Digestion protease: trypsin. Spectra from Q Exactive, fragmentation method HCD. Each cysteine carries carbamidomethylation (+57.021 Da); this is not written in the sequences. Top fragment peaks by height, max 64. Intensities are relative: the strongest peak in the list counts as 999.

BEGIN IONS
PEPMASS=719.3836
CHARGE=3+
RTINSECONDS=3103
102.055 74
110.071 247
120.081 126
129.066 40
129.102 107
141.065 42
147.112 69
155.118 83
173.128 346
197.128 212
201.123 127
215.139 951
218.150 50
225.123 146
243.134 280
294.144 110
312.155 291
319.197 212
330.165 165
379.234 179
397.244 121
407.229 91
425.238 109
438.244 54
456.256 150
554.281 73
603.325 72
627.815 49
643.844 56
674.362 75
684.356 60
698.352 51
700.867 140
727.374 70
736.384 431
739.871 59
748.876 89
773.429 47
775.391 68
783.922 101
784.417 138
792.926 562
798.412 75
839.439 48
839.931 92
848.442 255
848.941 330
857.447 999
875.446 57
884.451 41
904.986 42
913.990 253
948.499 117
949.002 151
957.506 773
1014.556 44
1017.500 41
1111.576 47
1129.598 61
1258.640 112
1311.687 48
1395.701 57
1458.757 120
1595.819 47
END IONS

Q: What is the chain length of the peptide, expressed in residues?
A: 19 residues in total.

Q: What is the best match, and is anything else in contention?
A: ELSIELANIRDEVAFHTAK
Probability correct: 0.99
Not ruled out: none in contention

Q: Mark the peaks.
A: 102.055 is a1; 110.071 is H immonium; 120.081 is F immonium; 129.102 is y1-18; 147.112 is y1; 201.123 is y2-17; 215.139 is a2; 218.150 is y2; 225.123 is b2-18; 243.134 is b2; 312.155 is b3-18; 319.197 is y3; 330.165 is b3; 425.238 is b4-18; 438.244 is y4-18; 456.256 is y4; 554.281 is b5-18; 603.325 is y5; 643.844 is y11^2+; 674.362 is y6; 700.867 is y12^2+; 727.374 is y13-18^2+; 736.384 is y13^2+; 773.429 is y7; 783.922 is y14-18^2+; 784.417 is y14-17^2+; 792.926 is y14^2+; 848.442 is y15-18^2+; 848.941 is y15-17^2+; 857.447 is y15^2+; 904.986 is y16-18^2+; 913.990 is y16^2+; 948.499 is y17-18^2+; 949.002 is y17-18^2+ isotope; 957.506 is y17^2+; 1017.500 is y9

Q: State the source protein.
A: Microtubule-associated tumor suppressor candidate 2 (MTUS2, Q5JR59), residues 1049 to 1067.

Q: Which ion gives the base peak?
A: That peak, m/z 857.447, is y15^2+: the last 15 residues (ELANIRDEVAFHTAK), charge 2+.

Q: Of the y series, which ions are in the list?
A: y1, y2, y3, y4, y5, y6, y7, y9, y11, y12, y13, y14, y15, y16 and y17.